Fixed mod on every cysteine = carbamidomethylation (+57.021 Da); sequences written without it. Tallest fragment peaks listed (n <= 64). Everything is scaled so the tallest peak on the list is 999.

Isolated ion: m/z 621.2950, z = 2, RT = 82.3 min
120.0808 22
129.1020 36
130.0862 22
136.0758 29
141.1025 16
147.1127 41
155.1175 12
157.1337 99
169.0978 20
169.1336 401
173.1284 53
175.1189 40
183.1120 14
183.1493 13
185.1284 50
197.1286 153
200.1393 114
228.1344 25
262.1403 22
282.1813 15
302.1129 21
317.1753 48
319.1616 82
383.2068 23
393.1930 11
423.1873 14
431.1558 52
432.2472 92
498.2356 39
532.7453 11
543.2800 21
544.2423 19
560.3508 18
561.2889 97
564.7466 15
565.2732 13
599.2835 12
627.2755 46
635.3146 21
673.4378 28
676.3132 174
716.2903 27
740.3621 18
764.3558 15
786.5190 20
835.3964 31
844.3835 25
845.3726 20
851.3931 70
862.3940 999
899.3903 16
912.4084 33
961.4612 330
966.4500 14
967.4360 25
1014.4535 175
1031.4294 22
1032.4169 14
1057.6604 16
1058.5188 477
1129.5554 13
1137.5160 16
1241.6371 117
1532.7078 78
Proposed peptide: NIYSELESMR
How sure: 90%
Mods: none
Elemental formula: C52H84N14O19S
Theoretical neutral mass: 1240.5758 Da
Bonds covered: 6 of 9
Order taken from the database: N1-I2, L6-E7, S8-M9
Fragment annotation: imm. Y at 136.0758, y_1 at 175.1189, a_2 at 200.1393, b_2 at 228.1344, y_3 at 393.1930, y_5 at 635.3146, y_6 at 764.3558, y_7 at 851.3931, y_8 at 1014.4535
Likely also present: LAPVWDELGDK (2+), giving y_1 at 147.1127, b_2 at 185.1284, y_2 at 262.1403, b_3 at 282.1813, y_3 at 319.1616, y_4 at 432.2472, y_5 at 561.2889, y_6 at 676.3132, y_7 at 862.3940, y_8 at 961.4612, y_9 at 1058.5188, y_10 at 1129.5554

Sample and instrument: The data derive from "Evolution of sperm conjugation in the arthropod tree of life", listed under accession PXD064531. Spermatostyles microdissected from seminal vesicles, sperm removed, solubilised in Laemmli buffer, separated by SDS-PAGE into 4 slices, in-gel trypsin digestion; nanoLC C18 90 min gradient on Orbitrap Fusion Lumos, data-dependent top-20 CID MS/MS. Conditions of this sample: organism: Cuerna striata; material: spermatostyles (pooled from several males); extract: SDS-PAGE gel slice, in-gel tryptic digest; fraction: gel slice 2. Digestion: trypsin. The instrument in this experiment was Orbitrap Fusion Lumos.